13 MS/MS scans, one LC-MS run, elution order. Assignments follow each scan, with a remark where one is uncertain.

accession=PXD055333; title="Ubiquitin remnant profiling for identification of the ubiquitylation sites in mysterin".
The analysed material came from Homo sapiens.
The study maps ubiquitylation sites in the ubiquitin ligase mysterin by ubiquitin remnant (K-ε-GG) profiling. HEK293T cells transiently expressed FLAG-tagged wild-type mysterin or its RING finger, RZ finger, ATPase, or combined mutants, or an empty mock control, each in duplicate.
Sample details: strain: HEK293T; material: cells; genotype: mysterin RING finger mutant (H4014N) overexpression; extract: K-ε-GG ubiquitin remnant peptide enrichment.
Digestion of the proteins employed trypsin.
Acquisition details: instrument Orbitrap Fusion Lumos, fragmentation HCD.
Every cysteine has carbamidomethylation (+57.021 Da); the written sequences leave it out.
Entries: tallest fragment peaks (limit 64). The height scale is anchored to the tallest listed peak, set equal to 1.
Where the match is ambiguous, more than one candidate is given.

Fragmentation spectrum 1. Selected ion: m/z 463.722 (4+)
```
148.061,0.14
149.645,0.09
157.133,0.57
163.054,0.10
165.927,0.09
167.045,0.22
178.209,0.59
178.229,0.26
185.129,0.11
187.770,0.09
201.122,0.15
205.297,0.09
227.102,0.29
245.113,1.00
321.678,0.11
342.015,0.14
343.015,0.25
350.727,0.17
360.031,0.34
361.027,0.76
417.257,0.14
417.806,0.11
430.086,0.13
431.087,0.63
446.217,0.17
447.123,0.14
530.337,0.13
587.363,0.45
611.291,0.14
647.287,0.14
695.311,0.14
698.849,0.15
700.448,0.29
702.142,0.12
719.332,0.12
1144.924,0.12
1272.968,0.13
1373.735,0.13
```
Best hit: ALQHSYLHK(gg)DEGNPE
Probability: 60%
Also possible: something unlisted (confidence 40%)
Peaks accounted for:
```
148.061,0.14 (y1)
149.645,0.09 (?)
157.133,0.57 (a2)
163.054,0.10 (?)
165.927,0.09 (?)
167.045,0.22 (?)
178.209,0.59 (?)
178.229,0.26 (?)
185.129,0.11 (b2)
187.770,0.09 (?)
201.122,0.15 (?)
205.297,0.09 (?)
227.102,0.29 (y2-H2O)
245.113,1.00 (y2)
321.678,0.11 (?)
342.015,0.14 (?)
343.015,0.25 (?)
350.727,0.17 (?)
360.031,0.34 (?)
361.027,0.76 (?)
417.257,0.14 (?)
417.806,0.11 (?)
430.086,0.13 (?)
431.087,0.63 (?)
446.217,0.17 (?)
447.123,0.14 (?)
530.337,0.13 (?)
587.363,0.45 (?)
611.291,0.14 (?)
647.287,0.14 (?)
695.311,0.14 (?)
698.849,0.15 (?)
700.448,0.29 (?)
702.142,0.12 (?)
719.332,0.12 (?)
1144.924,0.12 (?)
1272.968,0.13 (?)
1373.735,0.13 (?)
```

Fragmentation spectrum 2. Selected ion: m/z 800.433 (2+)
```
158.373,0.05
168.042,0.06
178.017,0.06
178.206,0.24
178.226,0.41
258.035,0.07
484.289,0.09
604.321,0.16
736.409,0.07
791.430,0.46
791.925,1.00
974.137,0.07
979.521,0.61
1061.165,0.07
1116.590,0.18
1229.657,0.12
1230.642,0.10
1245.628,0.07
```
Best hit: QK(gg)IHPTSVISGYR
Probability: 90%
Also possible: none found
Molecular formula: C70H114N22O21
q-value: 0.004
Protein's organism: Homo sapiens
Peaks accounted for:
```
158.373,0.05 (?)
168.042,0.06 (?)
178.017,0.06 (?)
178.206,0.24 (?)
178.226,0.41 (?)
258.035,0.07 (?)
484.289,0.09 (b3)
604.321,0.16 (b4-NH3)
736.409,0.07 (y12(2+))
791.430,0.46 (prec-H2O(2+))
791.925,1.00 (prec-NH3(2+))
974.137,0.07 (?)
979.521,0.61 (y9)
1061.165,0.07 (?)
1116.590,0.18 (y10)
1229.657,0.12 (y11)
1230.642,0.10 (?)
1245.628,0.07 (?)
```

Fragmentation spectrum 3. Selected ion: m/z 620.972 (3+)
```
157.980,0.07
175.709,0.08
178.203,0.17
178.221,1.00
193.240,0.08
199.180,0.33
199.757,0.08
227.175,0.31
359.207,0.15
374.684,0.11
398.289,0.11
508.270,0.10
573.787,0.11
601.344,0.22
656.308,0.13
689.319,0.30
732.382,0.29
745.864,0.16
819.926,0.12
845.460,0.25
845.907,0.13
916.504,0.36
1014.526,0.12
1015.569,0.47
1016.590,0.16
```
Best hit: GLEAICAK(gg)FTHESQR
Probability: 90%
Also possible: none found
Molecular formula: C78H125N25O26S
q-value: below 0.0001
Protein's organism: Homo sapiens
Peaks accounted for:
```
157.980,0.07 (?)
175.709,0.08 (?)
178.203,0.17 (?)
178.221,1.00 (?)
193.240,0.08 (?)
199.180,0.33 (?)
199.757,0.08 (?)
227.175,0.31 (?)
359.207,0.15 (?)
374.684,0.11 (?)
398.289,0.11 (?)
508.270,0.10 (?)
573.787,0.11 (y8(2+))
601.344,0.22 (?)
656.308,0.13 (y5)
689.319,0.30 (y10(2+))
732.382,0.29 (?)
745.864,0.16 (y11(2+))
819.926,0.12 (?)
845.460,0.25 (?)
845.907,0.13 (y13(2+))
916.504,0.36 (?)
1014.526,0.12 (?)
1015.569,0.47 (?)
1016.590,0.16 (?)
```

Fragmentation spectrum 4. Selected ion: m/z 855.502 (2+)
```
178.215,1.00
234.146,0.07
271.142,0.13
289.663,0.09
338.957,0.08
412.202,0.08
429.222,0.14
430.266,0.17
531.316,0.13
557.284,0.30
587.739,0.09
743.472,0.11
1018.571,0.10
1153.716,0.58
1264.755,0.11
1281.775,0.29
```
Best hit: WK(gg)QPLTVIVTPVSK
Probability: 90%
Also possible: none found
Molecular formula: C80H132N20O21
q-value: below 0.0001
Protein's organism: Homo sapiens
Peaks accounted for:
```
178.215,1.00 (?)
234.146,0.07 (y2)
271.142,0.13 (?)
289.663,0.09 (?)
338.957,0.08 (?)
412.202,0.08 (b2-NH3)
429.222,0.14 (b2)
430.266,0.17 (y4)
531.316,0.13 (y5)
557.284,0.30 (b3)
587.739,0.09 (?)
743.472,0.11 (y7)
1018.571,0.10 (?)
1153.716,0.58 (y11)
1264.755,0.11 (y12-NH3)
1281.775,0.29 (y12)
```

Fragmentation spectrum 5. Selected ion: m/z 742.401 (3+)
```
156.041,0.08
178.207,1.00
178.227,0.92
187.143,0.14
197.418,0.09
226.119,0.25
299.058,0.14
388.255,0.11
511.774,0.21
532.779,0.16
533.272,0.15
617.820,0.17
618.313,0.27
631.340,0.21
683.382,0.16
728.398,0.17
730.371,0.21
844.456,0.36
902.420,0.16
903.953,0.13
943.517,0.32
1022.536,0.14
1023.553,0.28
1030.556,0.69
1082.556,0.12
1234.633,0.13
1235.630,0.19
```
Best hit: EK(gg)ALNALNNLSVNVENQIK
Probability: 90%
Also possible: none found
Molecular formula: C94H161N29O33
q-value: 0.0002
Protein's organism: Homo sapiens
Peaks accounted for:
```
156.041,0.08 (?)
178.207,1.00 (?)
178.227,0.92 (?)
187.143,0.14 (?)
197.418,0.09 (?)
226.119,0.25 (?)
299.058,0.14 (?)
388.255,0.11 (y3)
511.774,0.21 (?)
532.779,0.16 (b9-H2O(2+))
533.272,0.15 (b9-NH3(2+))
617.820,0.17 (?)
618.313,0.27 (?)
631.340,0.21 (y5)
683.382,0.16 (?)
728.398,0.17 (?)
730.371,0.21 (?)
844.456,0.36 (y7)
902.420,0.16 (?)
903.953,0.13 (?)
943.517,0.32 (y8)
1022.536,0.14 (?)
1023.553,0.28 (?)
1030.556,0.69 (y9)
1082.556,0.12 (b9)
1234.633,0.13 (?)
1235.630,0.19 (?)
```

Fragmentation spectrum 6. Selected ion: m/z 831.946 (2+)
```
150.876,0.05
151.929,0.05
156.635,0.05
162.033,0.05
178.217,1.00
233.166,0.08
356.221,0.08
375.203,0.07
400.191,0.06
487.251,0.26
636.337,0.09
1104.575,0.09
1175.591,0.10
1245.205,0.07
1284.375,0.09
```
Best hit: LFNLAK(gg)DIFPNEK
Probability: 90%
Also possible: none found
Molecular formula: C77H119N19O22
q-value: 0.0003
Protein's organism: Homo sapiens
Peaks accounted for:
```
150.876,0.05 (?)
151.929,0.05 (?)
156.635,0.05 (?)
162.033,0.05 (?)
178.217,1.00 (?)
233.166,0.08 (a2)
356.221,0.08 (?)
375.203,0.07 (b3)
400.191,0.06 (?)
487.251,0.26 (y4)
636.337,0.09 (y10-NH3(2+))
1104.575,0.09 (y8)
1175.591,0.10 (y9)
1245.205,0.07 (?)
1284.375,0.09 (?)
```

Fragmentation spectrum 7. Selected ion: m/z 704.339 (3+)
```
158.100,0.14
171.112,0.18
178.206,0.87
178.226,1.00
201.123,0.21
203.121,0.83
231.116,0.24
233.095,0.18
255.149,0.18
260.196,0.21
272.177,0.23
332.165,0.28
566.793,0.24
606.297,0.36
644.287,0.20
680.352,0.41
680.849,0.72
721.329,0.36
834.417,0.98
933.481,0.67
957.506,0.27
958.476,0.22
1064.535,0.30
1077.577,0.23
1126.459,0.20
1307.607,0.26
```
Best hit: MVTMVEIDQMVIDGCK(gg)K
Probability: 95%
Also possible: none found
Molecular formula: C87H151N23O29S4
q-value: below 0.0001
Protein's organism: Homo sapiens
Peaks accounted for:
```
158.100,0.14 (?)
171.112,0.18 (?)
178.206,0.87 (?)
178.226,1.00 (?)
201.123,0.21 (int. VT)
203.121,0.83 (a2)
231.116,0.24 (b2)
233.095,0.18 (int. TM)
255.149,0.18 (?)
260.196,0.21 (?)
272.177,0.23 (?)
332.165,0.28 (b3)
566.793,0.24 (?)
606.297,0.36 (y4)
644.287,0.20 (?)
680.352,0.41 (?)
680.849,0.72 (?)
721.329,0.36 (y5)
834.417,0.98 (y6)
933.481,0.67 (y7)
957.506,0.27 (?)
958.476,0.22 (?)
1064.535,0.30 (y8)
1077.577,0.23 (?)
1126.459,0.20 (?)
1307.607,0.26 (y10)
```

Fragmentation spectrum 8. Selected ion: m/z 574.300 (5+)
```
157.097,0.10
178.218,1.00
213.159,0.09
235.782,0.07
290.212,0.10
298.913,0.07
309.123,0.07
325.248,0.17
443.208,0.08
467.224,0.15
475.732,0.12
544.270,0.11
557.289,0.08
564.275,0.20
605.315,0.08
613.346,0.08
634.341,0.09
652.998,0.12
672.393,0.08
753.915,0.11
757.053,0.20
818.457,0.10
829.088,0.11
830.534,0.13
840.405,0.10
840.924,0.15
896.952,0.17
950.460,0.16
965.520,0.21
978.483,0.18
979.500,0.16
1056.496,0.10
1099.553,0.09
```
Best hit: LGVDTIAK(gg)YLDNIHLHPEEEKYR
Probability: 90%
Also possible: none found
Molecular formula: C128H199N35O40
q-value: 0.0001
Protein's organism: Homo sapiens
Peaks accounted for:
```
157.097,0.10 (?)
178.218,1.00 (?)
213.159,0.09 (?)
235.782,0.07 (?)
290.212,0.10 (?)
298.913,0.07 (?)
309.123,0.07 (?)
325.248,0.17 (?)
443.208,0.08 (?)
467.224,0.15 (y7-NH3(2+))
475.732,0.12 (y7(2+))
544.270,0.11 (?)
557.289,0.08 (?)
564.275,0.20 (?)
605.315,0.08 (?)
613.346,0.08 (?)
634.341,0.09 (?)
652.998,0.12 (?)
672.393,0.08 (?)
753.915,0.11 (?)
757.053,0.20 (y17(3+))
818.457,0.10 (?)
829.088,0.11 (?)
830.534,0.13 (?)
840.405,0.10 (y13(2+))
840.924,0.15 (?)
896.952,0.17 (y14(2+))
950.460,0.16 (y7)
965.520,0.21 (?)
978.483,0.18 (y15(2+))
979.500,0.16 (?)
1056.496,0.10 (?)
1099.553,0.09 (y16(2+))
```

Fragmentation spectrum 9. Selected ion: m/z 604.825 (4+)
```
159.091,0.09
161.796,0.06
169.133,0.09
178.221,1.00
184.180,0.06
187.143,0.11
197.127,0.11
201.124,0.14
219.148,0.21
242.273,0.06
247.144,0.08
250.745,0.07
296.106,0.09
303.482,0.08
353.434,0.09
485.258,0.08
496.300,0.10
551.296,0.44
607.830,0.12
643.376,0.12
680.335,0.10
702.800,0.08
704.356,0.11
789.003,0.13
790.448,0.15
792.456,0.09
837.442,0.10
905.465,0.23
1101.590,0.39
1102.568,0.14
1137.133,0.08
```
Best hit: FVK(gg)EIQNQTLPVDFFAHLR
Probability: 90%
Also possible: none found
Molecular formula: C112H170N30O30
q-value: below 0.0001
Protein's organism: Homo sapiens
Peaks accounted for:
```
159.091,0.09 (?)
161.796,0.06 (?)
169.133,0.09 (?)
178.221,1.00 (?)
184.180,0.06 (?)
187.143,0.11 (?)
197.127,0.11 (?)
201.124,0.14 (?)
219.148,0.21 (a2)
242.273,0.06 (?)
247.144,0.08 (b2)
250.745,0.07 (?)
296.106,0.09 (?)
303.482,0.08 (?)
353.434,0.09 (?)
485.258,0.08 (?)
496.300,0.10 (y4)
551.296,0.44 (b8(2+))
607.830,0.12 (y10(2+))
643.376,0.12 (y5)
680.335,0.10 (?)
702.800,0.08 (?)
704.356,0.11 (?)
789.003,0.13 (?)
790.448,0.15 (y6)
792.456,0.09 (?)
837.442,0.10 (?)
905.465,0.23 (y7)
1101.590,0.39 (b8)
1102.568,0.14 (?)
1137.133,0.08 (?)
```

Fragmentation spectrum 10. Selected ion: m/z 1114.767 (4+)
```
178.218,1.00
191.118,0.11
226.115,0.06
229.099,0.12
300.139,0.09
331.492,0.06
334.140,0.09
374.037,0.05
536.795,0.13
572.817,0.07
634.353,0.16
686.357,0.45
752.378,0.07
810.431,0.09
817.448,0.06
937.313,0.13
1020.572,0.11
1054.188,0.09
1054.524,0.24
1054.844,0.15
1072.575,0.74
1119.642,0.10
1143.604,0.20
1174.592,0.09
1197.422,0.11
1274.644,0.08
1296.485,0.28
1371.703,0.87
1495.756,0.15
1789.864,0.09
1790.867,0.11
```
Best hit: AFDEDEDDPYVPMRPGVATPLVSSSDYMPMAPQNVSASK(gg)K
Probability: 60%
Also possible: something unlisted (confidence 40%)
Peaks accounted for:
```
178.218,1.00 (?)
191.118,0.11 (a2)
226.115,0.06 (?)
229.099,0.12 (int. PM)
300.139,0.09 (int. PMA)
331.492,0.06 (?)
334.140,0.09 (b3)
374.037,0.05 (?)
536.795,0.13 (y9(2+))
572.817,0.07 (?)
634.353,0.16 (y5)
686.357,0.45 (y12(2+))
752.378,0.07 (?)
810.431,0.09 (?)
817.448,0.06 (?)
937.313,0.13 (b8)
1020.572,0.11 (?)
1054.188,0.09 (y29(3+))
1054.524,0.24 (y29(3+)+i)
1054.844,0.15 (?)
1072.575,0.74 (y9)
1119.642,0.10 (?)
1143.604,0.20 (y10)
1174.592,0.09 (?)
1197.422,0.11 (b10)
1274.644,0.08 (y11)
1296.485,0.28 (b11)
1371.703,0.87 (y12)
1495.756,0.15 (?)
1789.864,0.09 (?)
1790.867,0.11 (?)
```

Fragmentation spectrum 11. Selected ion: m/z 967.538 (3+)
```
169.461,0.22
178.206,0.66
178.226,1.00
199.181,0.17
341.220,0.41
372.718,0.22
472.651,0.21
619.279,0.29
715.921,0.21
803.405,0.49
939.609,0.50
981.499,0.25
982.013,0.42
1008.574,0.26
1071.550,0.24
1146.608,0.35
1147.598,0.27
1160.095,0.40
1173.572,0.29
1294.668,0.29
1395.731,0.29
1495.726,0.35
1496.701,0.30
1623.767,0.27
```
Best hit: VGIALKPFLPQLQTTFTK(gg)ALQDSNR
Probability: 90%
Also possible: none found
Molecular formula: C131H214N36O38
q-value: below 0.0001
Protein's organism: Homo sapiens
Peaks accounted for:
```
169.461,0.22 (?)
178.206,0.66 (?)
178.226,1.00 (?)
199.181,0.17 (?)
341.220,0.41 (b4)
372.718,0.22 (?)
472.651,0.21 (?)
619.279,0.29 (y5)
715.921,0.21 (?)
803.405,0.49 (y7)
939.609,0.50 (b9)
981.499,0.25 (y16(2+))
982.013,0.42 (?)
1008.574,0.26 (?)
1071.550,0.24 (?)
1146.608,0.35 (y9)
1147.598,0.27 (?)
1160.095,0.40 (y19(2+))
1173.572,0.29 (?)
1294.668,0.29 (?)
1395.731,0.29 (?)
1495.726,0.35 (y12)
1496.701,0.30 (?)
1623.767,0.27 (?)
```

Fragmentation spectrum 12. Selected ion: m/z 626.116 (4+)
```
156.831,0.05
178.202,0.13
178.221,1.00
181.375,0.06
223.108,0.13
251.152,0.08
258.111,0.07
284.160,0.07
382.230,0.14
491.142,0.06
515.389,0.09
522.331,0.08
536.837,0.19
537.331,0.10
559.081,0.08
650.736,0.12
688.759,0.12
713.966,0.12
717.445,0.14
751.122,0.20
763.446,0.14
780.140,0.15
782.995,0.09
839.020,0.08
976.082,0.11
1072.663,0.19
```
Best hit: YSTSLSWIHLLKPLVHLQLPR
Probability: 90%
Also possible: none found
Molecular formula: C119H189N31O28
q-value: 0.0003
Protein's organism: Homo sapiens
Peaks accounted for:
```
156.831,0.05 (?)
178.202,0.13 (?)
178.221,1.00 (?)
181.375,0.06 (?)
223.108,0.13 (a2)
251.152,0.08 (int. IH)
258.111,0.07 (?)
284.160,0.07 (?)
382.230,0.14 (y6(2+))
491.142,0.06 (?)
515.389,0.09 (?)
522.331,0.08 (?)
536.837,0.19 (y9(2+))
537.331,0.10 (?)
559.081,0.08 (?)
650.736,0.12 (y16(3+))
688.759,0.12 (?)
713.966,0.12 (y12(2+))
717.445,0.14 (y18(3+))
751.122,0.20 (y19(3+))
763.446,0.14 (y6)
780.140,0.15 (y20(3+))
782.995,0.09 (?)
839.020,0.08 (?)
976.082,0.11 (?)
1072.663,0.19 (y9)
```

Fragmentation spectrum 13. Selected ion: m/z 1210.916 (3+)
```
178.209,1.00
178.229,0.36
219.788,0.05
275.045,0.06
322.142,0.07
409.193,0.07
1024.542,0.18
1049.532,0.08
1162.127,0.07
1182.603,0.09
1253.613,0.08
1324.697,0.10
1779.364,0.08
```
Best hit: SFSYTGDSQAQELCLYLTK(gg)AASAPYFEVLEK
Probability: 60%
Also possible: something unlisted (confidence 40%)
Peaks accounted for:
```
178.209,1.00 (?)
178.229,0.36 (?)
219.788,0.05 (?)
275.045,0.06 (?)
322.142,0.07 (b3)
409.193,0.07 (?)
1024.542,0.18 (y8)
1049.532,0.08 (?)
1162.127,0.07 (?)
1182.603,0.09 (y10)
1253.613,0.08 (?)
1324.697,0.10 (y12)
1779.364,0.08 (?)
```